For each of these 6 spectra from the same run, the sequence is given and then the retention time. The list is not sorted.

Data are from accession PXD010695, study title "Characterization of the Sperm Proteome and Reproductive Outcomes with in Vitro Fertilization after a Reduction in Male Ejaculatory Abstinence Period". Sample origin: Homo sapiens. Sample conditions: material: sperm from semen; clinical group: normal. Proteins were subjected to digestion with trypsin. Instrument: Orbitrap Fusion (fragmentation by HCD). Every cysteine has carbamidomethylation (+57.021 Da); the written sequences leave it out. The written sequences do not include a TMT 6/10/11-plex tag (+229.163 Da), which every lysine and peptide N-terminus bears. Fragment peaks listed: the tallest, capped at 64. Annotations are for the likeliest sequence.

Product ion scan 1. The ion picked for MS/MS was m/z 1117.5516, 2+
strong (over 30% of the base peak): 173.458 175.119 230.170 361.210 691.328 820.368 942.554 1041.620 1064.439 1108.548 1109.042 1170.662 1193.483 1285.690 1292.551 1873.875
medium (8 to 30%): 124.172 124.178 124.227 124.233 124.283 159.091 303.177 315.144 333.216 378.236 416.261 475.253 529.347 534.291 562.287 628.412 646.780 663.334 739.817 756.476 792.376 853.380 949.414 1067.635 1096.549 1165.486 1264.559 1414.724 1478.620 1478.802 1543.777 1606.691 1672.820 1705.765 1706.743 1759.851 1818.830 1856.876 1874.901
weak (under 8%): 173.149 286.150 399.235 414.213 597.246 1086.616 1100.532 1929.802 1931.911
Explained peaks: 1292.551 b9; 1109.042 prec-NH3++; 1064.439 b7; 230.170 tag ion; 1170.662 y10; 1193.483 b8; 361.210 b1; 1108.548 prec-H2O++; 820.368 b5; 1873.875 y16; 691.328 b4; 175.119 y1; 942.554 y8; 1041.620 y9; 1285.690 y11; 333.216 a1; 949.414 b6; 159.091 immonium W; 1543.777 y13; 475.253 b2; 1759.851 y15; 303.177 y3; 1414.724 y12; 529.347 y5; 416.261 y4; 756.476 y7; 628.412 y6; 1478.620 b10; 1705.765 b12; 1606.691 b11; 315.144 int(WQ); 663.334 a4; 562.287 b3; 1672.820 y14; 792.376 a5; 1818.830 b13; 1264.559 a9; 534.291 a3; 1856.876 y16-NH3; 1165.486 a8; 286.150 y3-NH3; 1931.911 b14; 399.235 y4-NH3; 414.213 int(VWQ)
Suggested sequence: MNSEEEDEVWQVIIGAR 99%
Retention time: 35.4 min

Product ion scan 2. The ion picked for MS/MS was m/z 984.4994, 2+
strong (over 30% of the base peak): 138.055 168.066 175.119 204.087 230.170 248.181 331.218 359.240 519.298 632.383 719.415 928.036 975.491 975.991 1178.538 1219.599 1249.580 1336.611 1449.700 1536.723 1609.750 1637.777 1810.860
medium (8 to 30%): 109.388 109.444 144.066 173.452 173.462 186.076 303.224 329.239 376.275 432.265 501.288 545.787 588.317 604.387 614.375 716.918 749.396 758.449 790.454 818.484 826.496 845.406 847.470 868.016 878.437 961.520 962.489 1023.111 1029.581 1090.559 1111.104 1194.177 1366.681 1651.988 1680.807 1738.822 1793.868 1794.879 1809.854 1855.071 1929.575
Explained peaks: 359.240 y3; 1336.611 y12; 230.170 tag ion; 975.991 prec-NH3++; 519.298 b3; 632.383 b4; 175.119 y1; 975.491 prec-H2O++; 1219.599 b10; 1637.777 y15; 1178.538 y10; 1609.750 b13; 1536.723 y14; 1249.580 y11; 331.218 b1; 719.415 b5; 1449.700 y13; 501.288 b3-H2O; 432.265 b2; 749.396 y6; 790.454 b6; 878.437 y7; 604.387 a4; 961.520 b8; 847.470 b7; 1090.559 b9; 1366.681 b11; 303.224 a1; 1794.879 b15 isotope; 1680.807 b14; 1793.868 b15; 614.375 b4-H2O
Suggested sequence: TTSISAGNEEFQDAIR 99%
Retention time: 23.4 min

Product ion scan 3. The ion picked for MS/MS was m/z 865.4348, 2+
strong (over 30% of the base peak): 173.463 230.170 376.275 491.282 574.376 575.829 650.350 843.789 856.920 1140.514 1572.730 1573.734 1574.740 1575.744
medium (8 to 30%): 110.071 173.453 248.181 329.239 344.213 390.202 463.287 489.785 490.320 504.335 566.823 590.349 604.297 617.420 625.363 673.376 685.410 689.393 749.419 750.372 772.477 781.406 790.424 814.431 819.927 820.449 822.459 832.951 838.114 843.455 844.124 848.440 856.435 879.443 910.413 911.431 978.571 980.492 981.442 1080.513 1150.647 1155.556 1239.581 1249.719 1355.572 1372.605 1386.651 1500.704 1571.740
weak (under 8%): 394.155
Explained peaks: 230.170 tag ion; 376.275 y1; 491.282 b2; 650.350 y3; 1140.514 y7; 856.920 prec-NH3++; 981.442 b6; 1080.513 b7; 344.213 b1; 749.419 y4; 590.349 b3; 980.492 y6; 910.413 b5; 1239.581 y8; 463.287 a2; 856.435 prec-H2O++; 1386.651 y9; 750.372 b4; 820.449 y5; 490.320 y2
Suggested sequence: NFVCCAVCNK 99%
Retention time: 22.3 min

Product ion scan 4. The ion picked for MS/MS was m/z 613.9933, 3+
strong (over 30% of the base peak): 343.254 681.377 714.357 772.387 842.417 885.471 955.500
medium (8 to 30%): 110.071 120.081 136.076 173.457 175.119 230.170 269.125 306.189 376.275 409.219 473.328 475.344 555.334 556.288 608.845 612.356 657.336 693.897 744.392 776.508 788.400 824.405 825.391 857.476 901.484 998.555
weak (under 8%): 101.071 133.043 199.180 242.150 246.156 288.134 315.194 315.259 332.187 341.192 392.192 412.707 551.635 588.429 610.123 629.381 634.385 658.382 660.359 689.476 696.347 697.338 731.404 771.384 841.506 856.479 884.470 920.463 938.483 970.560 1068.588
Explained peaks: 772.387 b5; 714.357 y6; 842.417 y7; 885.471 b6; 955.500 y8; 343.254 b1; 825.391 y7-NH3; 857.476 a6; 555.334 b3; 612.356 b4; 136.076 immonium Y; 744.392 a5; 998.555 b7; 230.170 tag ion; 824.405 y7-H2O; 175.119 y1; 556.288 y4; 657.336 y5; 409.219 y3; 120.081 immonium F; 133.043 immonium C(cam); 412.707 y7-H2O++; 242.150 int(LQ); 246.156 y2; 101.071 immonium Q; 392.192 y3-NH3; 1068.588 y9; 315.259 a1; 970.560 a7; 696.347 y6-H2O
Suggested sequence: LPDGCLLQGTFYAR 99%
Looks chimeric with: SQIDDLYSTIKV/3 at m/z 614.02, with 475.344 y2; 588.429 y3; 689.476 y4; 776.508 y5; 788.400 b5; 901.484 b6
Retention time: 31.0 min

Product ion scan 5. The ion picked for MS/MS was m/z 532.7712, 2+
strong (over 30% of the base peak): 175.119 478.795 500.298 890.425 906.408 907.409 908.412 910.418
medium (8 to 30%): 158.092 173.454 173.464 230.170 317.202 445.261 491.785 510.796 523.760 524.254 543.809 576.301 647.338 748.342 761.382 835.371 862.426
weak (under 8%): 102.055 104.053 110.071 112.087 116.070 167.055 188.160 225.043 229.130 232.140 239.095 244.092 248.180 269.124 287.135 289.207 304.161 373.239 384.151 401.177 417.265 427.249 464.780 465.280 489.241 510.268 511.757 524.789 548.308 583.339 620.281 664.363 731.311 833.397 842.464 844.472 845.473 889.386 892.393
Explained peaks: 175.119 y1; 890.425 b6; 647.338 b4; 576.301 b3; 761.382 b5; 230.170 tag ion; 445.261 b2; 748.342 y6; 862.426 a6; 317.202 b1; 523.760 prec-H2O++; 524.254 prec-NH3++; 158.092 y1-NH3; 401.177 y3-NH3; 287.135 y2-NH3; 620.281 y5; 548.308 a3; 112.087 immonium R-NH3; 489.241 y4; 417.265 a2; 102.055 immonium E; 104.053 immonium M; 731.311 y6-NH3; 289.207 a1; 427.249 b2-H2O; 304.161 y2
Suggested sequence: SQMANER 99%
Retention time: 9.0 min

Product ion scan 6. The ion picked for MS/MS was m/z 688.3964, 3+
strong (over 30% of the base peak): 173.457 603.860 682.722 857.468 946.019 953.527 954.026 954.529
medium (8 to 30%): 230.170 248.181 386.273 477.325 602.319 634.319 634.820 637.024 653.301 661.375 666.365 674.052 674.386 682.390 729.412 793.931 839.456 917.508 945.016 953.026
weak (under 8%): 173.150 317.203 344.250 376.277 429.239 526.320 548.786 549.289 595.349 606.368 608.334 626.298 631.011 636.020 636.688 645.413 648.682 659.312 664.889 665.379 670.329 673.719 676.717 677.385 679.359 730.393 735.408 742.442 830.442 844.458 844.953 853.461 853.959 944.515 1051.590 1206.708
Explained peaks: 682.722 prec-NH3+++; 603.860 y6++; 857.468 b5; 230.170 tag ion; 682.390 prec-H2O+++; 839.456 y10++; 793.931 b9++; 661.375 y7++; 729.412 b8++; 477.325 y2; 386.273 b1; 376.277 y1; 429.239 b5++; 606.368 y3; 742.442 b4; 664.889 b7++; 735.408 y4; 730.393 int(NKEE); 844.953 b10++ isotope; 1206.708 y6; 844.458 b10++; 595.349 y6-NH3++
Suggested sequence: RVQEDNKEETK 99%
Retention time: 10.9 min